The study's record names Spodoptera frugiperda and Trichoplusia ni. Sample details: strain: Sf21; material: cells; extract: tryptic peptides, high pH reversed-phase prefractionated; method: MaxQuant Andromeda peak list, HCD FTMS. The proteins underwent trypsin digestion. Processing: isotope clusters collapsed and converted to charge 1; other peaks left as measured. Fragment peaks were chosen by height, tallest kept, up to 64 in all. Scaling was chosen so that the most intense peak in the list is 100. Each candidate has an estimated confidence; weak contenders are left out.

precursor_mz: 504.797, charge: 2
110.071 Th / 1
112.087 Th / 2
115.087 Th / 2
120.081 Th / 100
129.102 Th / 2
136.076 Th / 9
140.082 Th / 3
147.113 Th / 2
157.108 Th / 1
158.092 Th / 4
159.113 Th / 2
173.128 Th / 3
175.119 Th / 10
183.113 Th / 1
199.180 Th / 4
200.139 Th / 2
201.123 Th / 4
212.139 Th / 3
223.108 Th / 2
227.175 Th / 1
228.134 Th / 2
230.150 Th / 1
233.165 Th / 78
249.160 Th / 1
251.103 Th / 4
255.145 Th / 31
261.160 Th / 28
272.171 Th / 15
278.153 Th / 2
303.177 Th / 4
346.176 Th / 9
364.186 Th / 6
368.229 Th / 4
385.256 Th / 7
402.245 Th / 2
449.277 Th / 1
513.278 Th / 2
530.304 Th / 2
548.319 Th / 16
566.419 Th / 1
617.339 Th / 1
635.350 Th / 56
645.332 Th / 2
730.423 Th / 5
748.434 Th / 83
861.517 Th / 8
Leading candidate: FLLSYLPR
Confidence: 0.99
Next best: none in contention
Modifications: none
Monoisotopic mass: 1007.5804 Da
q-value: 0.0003
Observed mass: 1007.579 Da
Peak labels:
F immonium 120.081
y6 748.434
a2 233.165
y5 635.350
y2-NH3 255.145
b2 261.160
y4 548.319
y2 272.171
y1 175.119
Y immonium 136.076
LSY-H2O internal 346.176
y7 861.517
y3 385.256
LSY internal 364.186
y6-H2O 730.423
y3-NH3 368.229
SY internal 251.103
LL-CO internal 199.180
LS internal 201.123
y1-NH3 158.092
LS-CO internal 173.128
SY-CO internal 223.108
R-NH3 immonium 112.087
y5-H2O 617.339
LL internal 227.175
y1-H2O 157.108
LS-H2O internal 183.113